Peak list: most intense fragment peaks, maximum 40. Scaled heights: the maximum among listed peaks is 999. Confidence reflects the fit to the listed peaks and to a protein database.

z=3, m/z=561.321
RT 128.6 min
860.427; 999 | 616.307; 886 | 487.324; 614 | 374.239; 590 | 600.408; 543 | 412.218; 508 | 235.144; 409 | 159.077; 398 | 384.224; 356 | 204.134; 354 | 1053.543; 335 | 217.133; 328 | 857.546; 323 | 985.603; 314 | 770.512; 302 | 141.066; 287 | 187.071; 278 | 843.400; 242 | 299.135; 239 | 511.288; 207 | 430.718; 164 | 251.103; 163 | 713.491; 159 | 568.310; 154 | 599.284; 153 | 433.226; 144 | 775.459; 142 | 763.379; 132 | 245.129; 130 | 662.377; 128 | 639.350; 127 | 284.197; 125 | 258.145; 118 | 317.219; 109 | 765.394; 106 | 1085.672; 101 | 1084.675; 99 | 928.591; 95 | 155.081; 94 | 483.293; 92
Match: GEPGSGIVGASGLLLGLGK - 0.99
Modifications: none; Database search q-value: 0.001; From protein: Proteasome assembly chaperone family protein (MMINT_05630, R9T5S9); Protein positions: 160-178; Observed mass: 1680.941 Da
Assignments: 159.08 -> a2 | 187.07 -> b2 | 204.13 -> y2 | 258.15 -> internal SGI | 284.20 -> internal GLL | 299.14 -> internal PGSG | 317.22 -> y3 | 374.24 -> y4 | 412.22 -> internal PGSGI | 487.32 -> y5 | 511.29 -> internal PGSGIV | 600.41 -> y6 | 713.49 -> y7 | 770.51 -> y8 | 857.55 -> y9 | 928.59 -> y10 | 985.60 -> y11 | 1084.68 -> y12 | 1085.67 -> y12 iso1

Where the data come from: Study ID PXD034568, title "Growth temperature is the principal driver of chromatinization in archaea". Experimental condition: organism: Methanomassiliicoccus luminyensis; strain: DSM 25720; material: cells; extract: whole cell extract; time: 10 days growth. Digestion: trypsin. The instrument in this experiment was Q Exactive; ions were fragmented by HCD.